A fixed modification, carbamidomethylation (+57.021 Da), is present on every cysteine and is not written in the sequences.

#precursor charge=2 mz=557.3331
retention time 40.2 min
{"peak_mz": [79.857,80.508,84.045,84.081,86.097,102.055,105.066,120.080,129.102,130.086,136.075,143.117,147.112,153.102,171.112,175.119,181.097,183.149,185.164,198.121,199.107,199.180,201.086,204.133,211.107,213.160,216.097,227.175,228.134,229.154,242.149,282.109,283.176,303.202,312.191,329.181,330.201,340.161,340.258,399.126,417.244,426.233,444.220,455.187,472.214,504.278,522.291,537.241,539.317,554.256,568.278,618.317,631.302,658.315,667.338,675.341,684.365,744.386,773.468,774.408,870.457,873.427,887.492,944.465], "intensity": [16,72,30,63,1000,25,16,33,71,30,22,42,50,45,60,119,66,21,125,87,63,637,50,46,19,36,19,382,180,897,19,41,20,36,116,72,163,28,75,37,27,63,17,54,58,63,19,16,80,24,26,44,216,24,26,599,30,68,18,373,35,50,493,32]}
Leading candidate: IILVGNSNVGK, almost certain, 99%
Molecular formula: C49H88N14O15; Bonds covered: 9 of 10; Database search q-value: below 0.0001; Precursor neutral mass: 1112.652 Da
Assigned peaks: 84.081: immonium K-NH3; 86.097: immonium L/I; 129.102: y1-H2O; 130.086: y1-NH3; 147.112: y1; 185.164: int LV-CO; 199.180: a2; 204.133: y2; 213.160: int LV; 227.175: b2; 303.202: y3; 340.258: b3; 417.244: y4; 504.278: y5; 618.317: y6; 658.315: y7-NH3; 675.341: y7; 774.408: y8; 870.457: y9-NH3; 887.492: y9
Probable second peptide in the scan: GLAELPTEER/2 at m/z 557.79, with 171.112: b2; 175.119: y1; 242.149: b3; 631.302: y5; 744.386: y6; 873.427: y7; 944.465: y8

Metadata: Species: Schistosoma mansoni. Sample conditions: material: esophageal fragment of adult worm; time: adult, 45 days after mouse infection. Digestion: trypsin. Instrument used: Q Exactive HF.